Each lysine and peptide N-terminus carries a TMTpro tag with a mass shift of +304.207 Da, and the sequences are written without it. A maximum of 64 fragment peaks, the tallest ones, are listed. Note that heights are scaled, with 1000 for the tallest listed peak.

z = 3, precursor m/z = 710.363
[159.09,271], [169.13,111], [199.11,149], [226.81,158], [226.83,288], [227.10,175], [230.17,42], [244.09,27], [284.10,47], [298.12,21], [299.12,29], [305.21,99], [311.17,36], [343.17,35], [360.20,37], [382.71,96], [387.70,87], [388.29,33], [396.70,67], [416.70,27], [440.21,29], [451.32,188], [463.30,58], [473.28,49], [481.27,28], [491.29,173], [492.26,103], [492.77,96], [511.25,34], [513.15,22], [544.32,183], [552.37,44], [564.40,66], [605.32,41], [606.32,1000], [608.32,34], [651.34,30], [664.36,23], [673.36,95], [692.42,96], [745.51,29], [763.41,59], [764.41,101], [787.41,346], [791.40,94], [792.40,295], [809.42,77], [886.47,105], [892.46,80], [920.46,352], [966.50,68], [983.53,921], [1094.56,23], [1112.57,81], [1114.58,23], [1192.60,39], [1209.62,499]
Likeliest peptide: WDWQPEPVNEALNAR, almost certain
Modifications: only the fixed ones
Calculated mass: 2128.0662 Da
Explained intensity: 73%
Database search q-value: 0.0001
Stretches of unproven order: N13-R15
Peak assignments: imm(W) 159.09, int(PE-CO) 199.11, int(PE) 227.10, int(NE) 244.09, cleaved tag 305.21, int(PVN) 311.17, y3-NH3 343.17, y3 360.20, int(EPVN) 440.21, a1 463.30, y4 473.28, b1 491.29, int(PVNEA) 511.25, y5 544.32, y11++ 605.32, b2 606.32, y6 673.36, a3 764.41, y7 787.41, b3 792.40, y8 886.47, a4 892.46, b4 920.46, y9-NH3 966.50, y9 983.53, y10-H2O 1094.56, y10 1112.57, y11-NH3 1192.60, y11 1209.62

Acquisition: Proteins were cut into peptides with trypsin. Instrument: Orbitrap Fusion Lumos.